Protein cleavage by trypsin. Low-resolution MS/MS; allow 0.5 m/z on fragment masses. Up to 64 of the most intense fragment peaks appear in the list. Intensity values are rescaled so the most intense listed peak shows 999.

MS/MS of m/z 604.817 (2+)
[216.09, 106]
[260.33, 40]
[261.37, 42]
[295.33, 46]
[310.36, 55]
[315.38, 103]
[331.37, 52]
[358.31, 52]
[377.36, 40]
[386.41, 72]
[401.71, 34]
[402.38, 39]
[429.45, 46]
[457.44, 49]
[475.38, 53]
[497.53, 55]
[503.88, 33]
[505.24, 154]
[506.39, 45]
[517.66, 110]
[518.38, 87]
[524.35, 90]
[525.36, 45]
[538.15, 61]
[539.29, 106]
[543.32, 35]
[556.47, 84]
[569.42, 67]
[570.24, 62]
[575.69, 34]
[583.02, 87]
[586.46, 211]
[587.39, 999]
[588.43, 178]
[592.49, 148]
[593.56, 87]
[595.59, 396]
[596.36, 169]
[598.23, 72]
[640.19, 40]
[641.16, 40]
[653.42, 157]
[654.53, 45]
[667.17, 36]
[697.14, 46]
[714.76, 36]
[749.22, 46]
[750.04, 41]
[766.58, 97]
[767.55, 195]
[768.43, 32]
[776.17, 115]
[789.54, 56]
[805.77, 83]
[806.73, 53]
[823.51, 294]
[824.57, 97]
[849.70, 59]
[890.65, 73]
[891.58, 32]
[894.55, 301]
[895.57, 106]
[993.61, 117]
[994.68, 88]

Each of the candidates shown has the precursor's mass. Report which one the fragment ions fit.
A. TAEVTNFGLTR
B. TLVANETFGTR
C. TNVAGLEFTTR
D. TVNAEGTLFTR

C - TNVAGLEFTTR. Matched b and y ions: 2 for A, 4 for B, 12 for C and 5 for D.

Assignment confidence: 99%
Peak labels:
  377.36 y3
  524.35 y4
  653.42 y5
  766.58 y6
  823.51 y7
  894.55 y8
  993.61 y9
  216.09 b2
  315.38 b3
  386.41 b4
  556.47 b6
  539.29 b6-NH3
  358.31 a4
  595.59 p-H2O 2+
  654.53 y5 iso1
  824.57 y7 iso1
  895.57 y8 iso1
  994.68 y9 iso1